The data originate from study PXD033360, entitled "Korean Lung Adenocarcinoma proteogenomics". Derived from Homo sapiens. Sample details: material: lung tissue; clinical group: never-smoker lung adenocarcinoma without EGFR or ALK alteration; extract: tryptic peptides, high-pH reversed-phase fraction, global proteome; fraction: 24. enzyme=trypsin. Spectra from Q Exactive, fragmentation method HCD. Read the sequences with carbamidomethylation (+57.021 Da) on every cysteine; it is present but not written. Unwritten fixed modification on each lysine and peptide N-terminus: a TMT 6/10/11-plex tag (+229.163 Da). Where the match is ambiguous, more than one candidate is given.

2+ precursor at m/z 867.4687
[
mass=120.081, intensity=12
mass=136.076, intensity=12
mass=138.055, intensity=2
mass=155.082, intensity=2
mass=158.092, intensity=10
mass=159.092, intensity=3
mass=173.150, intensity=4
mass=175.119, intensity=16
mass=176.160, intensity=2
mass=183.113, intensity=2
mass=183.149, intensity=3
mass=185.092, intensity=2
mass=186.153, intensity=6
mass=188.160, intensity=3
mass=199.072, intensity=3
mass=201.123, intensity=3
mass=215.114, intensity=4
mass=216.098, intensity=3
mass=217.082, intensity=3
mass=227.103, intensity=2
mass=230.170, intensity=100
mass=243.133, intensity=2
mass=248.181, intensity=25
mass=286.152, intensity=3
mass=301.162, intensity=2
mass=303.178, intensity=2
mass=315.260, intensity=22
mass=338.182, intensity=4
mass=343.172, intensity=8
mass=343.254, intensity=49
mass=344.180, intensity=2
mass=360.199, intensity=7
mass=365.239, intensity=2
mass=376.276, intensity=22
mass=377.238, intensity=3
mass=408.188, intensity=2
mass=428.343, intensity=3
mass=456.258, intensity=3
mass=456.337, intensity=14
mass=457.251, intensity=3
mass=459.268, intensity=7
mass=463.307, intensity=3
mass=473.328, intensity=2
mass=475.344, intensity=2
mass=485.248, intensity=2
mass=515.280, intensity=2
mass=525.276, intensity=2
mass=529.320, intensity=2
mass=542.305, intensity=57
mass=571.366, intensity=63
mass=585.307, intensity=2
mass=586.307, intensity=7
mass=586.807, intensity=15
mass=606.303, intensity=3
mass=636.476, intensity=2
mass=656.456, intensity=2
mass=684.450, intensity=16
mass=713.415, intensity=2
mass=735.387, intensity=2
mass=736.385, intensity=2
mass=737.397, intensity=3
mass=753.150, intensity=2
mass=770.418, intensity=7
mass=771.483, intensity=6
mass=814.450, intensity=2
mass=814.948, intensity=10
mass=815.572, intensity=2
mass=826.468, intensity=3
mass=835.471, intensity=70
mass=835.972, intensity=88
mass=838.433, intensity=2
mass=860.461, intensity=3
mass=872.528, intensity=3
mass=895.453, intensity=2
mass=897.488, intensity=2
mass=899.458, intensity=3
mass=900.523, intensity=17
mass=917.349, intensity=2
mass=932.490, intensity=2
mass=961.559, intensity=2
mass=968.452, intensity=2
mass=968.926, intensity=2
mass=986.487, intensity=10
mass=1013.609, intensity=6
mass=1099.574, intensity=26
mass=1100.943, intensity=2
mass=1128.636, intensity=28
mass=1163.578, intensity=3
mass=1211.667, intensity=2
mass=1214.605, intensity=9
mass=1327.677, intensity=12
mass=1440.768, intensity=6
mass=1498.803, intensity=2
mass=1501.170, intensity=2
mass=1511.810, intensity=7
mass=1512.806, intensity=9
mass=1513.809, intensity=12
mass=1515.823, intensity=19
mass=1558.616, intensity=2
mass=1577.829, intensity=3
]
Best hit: LLDISELDM(+15.99)VGAGR
P(correct): 0.99
Modified residues: oxidation on M9; Formula: C71[13C]4H129N18[15N]O25S; Monoisotopic mass: 1732.9232 Da; Precursor mass error: -0.2 ppm; Explained intensity: 68%; Neutral mass: 1732.923 Da; Order not fixed by the main ion series: A12-G13
Labelled peaks: 158.092 [y1-NH3] | 175.119 [y1] | 215.114 [y2-NH3] | 230.170 [cleaved tag] | 286.152 [y3-NH3] | 303.178 [y3] | 315.260 [a1] | 343.172 [y4-NH3] | 343.254 [b1] | 360.199 [y4] | 428.343 [a2] | 456.337 [b2] | 459.268 [y5] | 542.305 [y6-CH4SO] | 571.366 [b3] | 606.303 [y6] | 656.456 [a4] | 684.450 [b4] | 770.418 [y8-CH4SO] | 771.483 [b5] | 835.471 [prec-CH4SO²⁺] | 835.972 [prec-CH4SO²⁺ isotope] | 872.528 [a6] | 899.458 [y9-CH4SO] | 900.523 [b6] | 986.487 [y10-CH4SO] | 1013.609 [b7] | 1099.574 [y11-CH4SO] | 1128.636 [b8] | 1163.578 [y11] | 1211.667 [b9-CH4SO] | 1214.605 [y12-CH4SO]